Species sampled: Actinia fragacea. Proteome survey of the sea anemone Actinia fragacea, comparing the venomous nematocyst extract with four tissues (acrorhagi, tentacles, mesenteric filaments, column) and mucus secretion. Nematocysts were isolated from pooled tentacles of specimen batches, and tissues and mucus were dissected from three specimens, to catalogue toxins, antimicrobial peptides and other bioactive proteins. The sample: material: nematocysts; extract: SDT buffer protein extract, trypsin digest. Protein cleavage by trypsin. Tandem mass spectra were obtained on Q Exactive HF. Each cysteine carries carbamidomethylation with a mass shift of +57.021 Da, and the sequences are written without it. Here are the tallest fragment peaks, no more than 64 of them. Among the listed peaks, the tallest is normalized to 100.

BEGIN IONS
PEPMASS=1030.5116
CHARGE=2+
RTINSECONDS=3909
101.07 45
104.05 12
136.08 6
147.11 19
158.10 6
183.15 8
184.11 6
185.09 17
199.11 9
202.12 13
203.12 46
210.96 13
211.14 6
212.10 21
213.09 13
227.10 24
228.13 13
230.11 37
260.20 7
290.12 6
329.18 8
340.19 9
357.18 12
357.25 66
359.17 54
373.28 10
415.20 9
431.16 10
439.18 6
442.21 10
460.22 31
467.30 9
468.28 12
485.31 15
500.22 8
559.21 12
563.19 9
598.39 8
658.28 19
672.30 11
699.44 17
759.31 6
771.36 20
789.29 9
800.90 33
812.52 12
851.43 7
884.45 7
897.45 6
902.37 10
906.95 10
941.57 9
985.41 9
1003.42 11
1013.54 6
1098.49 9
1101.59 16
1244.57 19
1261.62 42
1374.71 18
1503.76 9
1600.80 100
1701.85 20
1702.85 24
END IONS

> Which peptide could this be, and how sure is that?
MVQTPEICCELTLQPIK
Match confidence: very strong

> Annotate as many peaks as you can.
* 147.11 = y1
* 260.20 = y2
* 357.25 = y3
* 485.31 = y4
* 598.39 = y5
* 699.44 = y6
* 812.52 = y7
* 941.57 = y8
* 1101.59 = y9
* 1261.62 = y10
* 1374.71 = y11
* 1503.76 = y12
* 1600.80 = y13
* 800.90 = y13++
* 1701.85 = y14
* 851.43 = y14++
* 359.17 = b3
* 460.22 = b4
* 467.30 = y4-H2O
* 468.28 = y4-NH3
* 442.21 = b4-H2O
* 203.12 = a2
* 183.15 = int PI-CO
* 199.11 = int TP
* 202.12 = int QT-CO
* 211.14 = int PI
* 212.10 = int QT-H2O
* 227.10 = int PE
* 228.13 = int VQ
* 230.11 = int QT
* 329.18 = int VQT
* 340.19 = int PEI
* 500.22 = int PEIC
* 563.19 = int EICC
* 789.29 = int PEICCE
* 101.07 = immonium Q
* 104.05 = immonium M
* 1702.85 = y14 iso1

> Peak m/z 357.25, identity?
m/z 357.25, ion y3, the last 3 residues (PIK), charge 1+.

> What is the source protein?
Uroporphyrinogen decarboxylase (LOC116294833, A0A6P8HPR4, Actinia tenebrosa), residues 59 to 75.